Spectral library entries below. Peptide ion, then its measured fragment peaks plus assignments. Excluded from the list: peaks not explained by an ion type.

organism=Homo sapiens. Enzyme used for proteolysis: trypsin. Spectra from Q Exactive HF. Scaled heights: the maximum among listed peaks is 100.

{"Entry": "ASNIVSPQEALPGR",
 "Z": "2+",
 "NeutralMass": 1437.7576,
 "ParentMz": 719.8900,
 "productMz": [175.119,185.128,273.118,329.193,386.201,442.270,513.312,867.459,954.496,1053.563],
 "I": [16,16,18,28,21,15,16,57,100,79],
 "assignment": ["y1","internal AL","b3","y3","b4","y4","y5","y8","y9","y10"]}
Posterior probability: 0.99